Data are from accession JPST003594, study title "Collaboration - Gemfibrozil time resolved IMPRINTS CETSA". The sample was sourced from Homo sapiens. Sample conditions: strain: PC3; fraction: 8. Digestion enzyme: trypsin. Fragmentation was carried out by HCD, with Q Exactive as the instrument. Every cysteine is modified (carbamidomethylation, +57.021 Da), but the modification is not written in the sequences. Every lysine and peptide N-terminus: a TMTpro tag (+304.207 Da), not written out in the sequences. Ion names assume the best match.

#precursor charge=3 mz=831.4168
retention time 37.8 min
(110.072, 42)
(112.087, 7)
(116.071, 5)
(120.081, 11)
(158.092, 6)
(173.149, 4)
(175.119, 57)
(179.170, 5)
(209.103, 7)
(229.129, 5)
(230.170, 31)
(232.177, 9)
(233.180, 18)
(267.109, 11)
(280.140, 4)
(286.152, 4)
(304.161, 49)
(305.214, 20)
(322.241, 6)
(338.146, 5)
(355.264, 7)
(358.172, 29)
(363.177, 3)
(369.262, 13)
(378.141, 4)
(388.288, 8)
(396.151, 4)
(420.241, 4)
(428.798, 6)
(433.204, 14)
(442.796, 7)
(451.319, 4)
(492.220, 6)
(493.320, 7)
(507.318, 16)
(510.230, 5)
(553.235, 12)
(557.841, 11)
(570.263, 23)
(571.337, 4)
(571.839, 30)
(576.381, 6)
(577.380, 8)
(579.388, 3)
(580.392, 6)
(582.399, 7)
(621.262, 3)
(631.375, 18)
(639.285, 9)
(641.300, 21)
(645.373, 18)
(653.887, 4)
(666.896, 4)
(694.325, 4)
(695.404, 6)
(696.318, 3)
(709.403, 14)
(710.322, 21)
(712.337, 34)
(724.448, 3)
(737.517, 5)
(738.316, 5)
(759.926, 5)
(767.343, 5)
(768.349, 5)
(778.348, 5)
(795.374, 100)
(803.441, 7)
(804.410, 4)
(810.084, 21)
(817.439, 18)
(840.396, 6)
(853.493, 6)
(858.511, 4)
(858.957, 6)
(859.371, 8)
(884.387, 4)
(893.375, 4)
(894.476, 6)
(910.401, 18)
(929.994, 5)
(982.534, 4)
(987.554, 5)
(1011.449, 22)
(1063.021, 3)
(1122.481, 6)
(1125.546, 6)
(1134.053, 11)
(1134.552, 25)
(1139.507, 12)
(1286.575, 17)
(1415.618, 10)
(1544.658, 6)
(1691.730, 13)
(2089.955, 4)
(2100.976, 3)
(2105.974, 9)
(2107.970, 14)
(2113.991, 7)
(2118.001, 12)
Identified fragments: imm(H) 110.07, imm(R-17) 112.09, imm(F) 120.08, y1-17 158.09, y1 175.12, int. AAH 280.14, y2-18 286.15, y2 304.16, cleaved tag 305.21, int. AHE 338.15, b1^2 369.26, int. HEE-18 378.14, int. HEE 396.15, y3 433.20, b2^2 442.80, b3^2 507.32, y4-17 553.24, y4 570.26, b4^2 571.84, y5 641.30, b5^2 645.37, y6-18 694.33, b6^2 709.40, y6 712.34, b1 737.52, b7^2 759.93, y7-64 795.37, prec-64^3 810.08, b8^2 817.44, y7 859.37, y8-64 910.40, y9-64 1011.45, y10-64 1139.51, y11-64 1286.58, y12-64 1415.62, y13-64 1544.66, y14-64 1691.73
Proposed peptide: KFEEFQTDM[+15.9949]AAHEER
Confidence: secure
Mods: oxidation on M9
Monoisotopic mass: 2491.2299 Da
Error: -0.5 ppm
Cleavages seen: 14 of 14
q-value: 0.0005
Protein: Spectrin alpha chain, non-erythrocytic 1 (SPTAN1, Q13813)
Protein's organism: Homo sapiens
Measured neutral mass: 2491.229 Da
Residues the ladder does not order: none